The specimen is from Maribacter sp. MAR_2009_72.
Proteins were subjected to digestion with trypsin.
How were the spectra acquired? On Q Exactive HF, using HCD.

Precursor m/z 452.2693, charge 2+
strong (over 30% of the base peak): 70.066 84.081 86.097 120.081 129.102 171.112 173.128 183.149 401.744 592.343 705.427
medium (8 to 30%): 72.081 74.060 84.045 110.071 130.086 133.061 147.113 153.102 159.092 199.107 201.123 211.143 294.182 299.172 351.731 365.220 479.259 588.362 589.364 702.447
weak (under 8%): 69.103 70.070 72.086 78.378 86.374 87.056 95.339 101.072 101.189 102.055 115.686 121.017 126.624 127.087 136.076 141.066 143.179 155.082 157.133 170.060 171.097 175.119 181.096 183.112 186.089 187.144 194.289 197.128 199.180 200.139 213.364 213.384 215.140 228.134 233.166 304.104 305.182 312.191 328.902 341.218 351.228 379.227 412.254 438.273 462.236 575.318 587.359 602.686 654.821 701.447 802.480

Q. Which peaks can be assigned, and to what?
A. 147.113: y_1 | 294.182: y_2 | 365.220: y_3 | 479.259: y_4 | 592.343: y_5 | 705.427: y_6 | 802.480: y_7 | 401.744: y_7++ | 199.107: b_2 | 312.191: b_3 | 129.102: y_1-H2O | 130.086: y_1-NH3 | 462.236: y_4-NH3 | 575.318: y_5-NH3 | 181.096: b_2-H2O | 74.060: a_1 | 171.112: a_2 | 183.149: int PL-CO | 186.089: int NA | 200.139: int IN-CO | 211.143: int PL | 228.134: int IN | 299.172: int INA | 341.218: int LIN | 412.254: int LINA | 438.273: int PLIN | 70.066: Imm-P | 84.081: Imm-K-NH3 | 86.097: Imm-L/I | 87.056: Imm-N | 120.081: Imm-F

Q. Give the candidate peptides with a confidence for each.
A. TPLINAFK, very high, 99%

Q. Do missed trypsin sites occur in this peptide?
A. There are none.

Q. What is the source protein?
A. Acyl-CoA-binding protein (SAMN05192545_0458, A0ABY0U229, Maribacter dokdonensis), residues 50 to 57 (other genes whose proteins hold it: 3).

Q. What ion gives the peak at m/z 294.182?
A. It is y_2 at m/z 294.182: the last 2 residues (FK), charge 1+.

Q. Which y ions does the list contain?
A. y1, y2, y3, y4, y5, y6 and y7.